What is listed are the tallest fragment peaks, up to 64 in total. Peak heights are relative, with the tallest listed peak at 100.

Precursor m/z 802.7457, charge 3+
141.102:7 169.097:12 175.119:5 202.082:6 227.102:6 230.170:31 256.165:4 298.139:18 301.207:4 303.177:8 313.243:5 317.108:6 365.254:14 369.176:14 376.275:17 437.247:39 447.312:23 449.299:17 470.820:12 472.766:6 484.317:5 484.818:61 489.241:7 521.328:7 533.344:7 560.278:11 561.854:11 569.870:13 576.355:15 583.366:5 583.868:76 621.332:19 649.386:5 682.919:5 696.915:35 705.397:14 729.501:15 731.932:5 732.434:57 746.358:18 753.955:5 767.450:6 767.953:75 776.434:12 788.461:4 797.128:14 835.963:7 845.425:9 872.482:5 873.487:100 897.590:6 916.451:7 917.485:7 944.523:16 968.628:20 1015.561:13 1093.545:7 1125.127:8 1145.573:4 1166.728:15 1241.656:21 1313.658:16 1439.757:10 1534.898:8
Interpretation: SNDQQYK(+229.16)PATQAVWAGEQR
Certainty: 90%
PTMs: a TMT 6/10/11-plex tag on K7
Formula: C101[13C]4H161N30[15N]O34
Calculated mass: 2405.1927 Da
Explained intensity: 14%
Protein: Cystathionine gamma-synthase family protein (E8L03_07280, A0ABX6NDU8)
Taxon: Oceanidesulfovibrio marinus
Residues the ladder does not order: S1-N2, P8-A9, T10-A12, G16-E17
Labelled peaks:
  175.119 y1
  202.082 b2
  230.170 cleaved tag
  303.177 y2
  317.108 b3
  489.241 y4
  560.278 y5
  746.358 y6
  835.963 y13++
  845.425 y7
  917.485 y14++
  1093.545 b7
  1145.573 y10
  1313.658 y12

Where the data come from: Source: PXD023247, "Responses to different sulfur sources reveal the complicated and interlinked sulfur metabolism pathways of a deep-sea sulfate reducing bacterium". The sample was taken from Oceanidesulfovibrio marinus. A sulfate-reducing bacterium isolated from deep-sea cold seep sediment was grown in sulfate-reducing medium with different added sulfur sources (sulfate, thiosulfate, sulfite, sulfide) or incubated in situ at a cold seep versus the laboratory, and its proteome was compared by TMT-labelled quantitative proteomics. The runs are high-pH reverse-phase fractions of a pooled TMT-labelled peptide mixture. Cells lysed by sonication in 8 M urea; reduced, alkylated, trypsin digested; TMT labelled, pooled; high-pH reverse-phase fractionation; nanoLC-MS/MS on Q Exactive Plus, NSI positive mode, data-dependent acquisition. Recorded for this sample: run type: fraction series; strain: CS1; material: cells. The protein sample was treated with trypsin for digestion. Precursors were fragmented using HCD; instrument: Q Exactive Plus.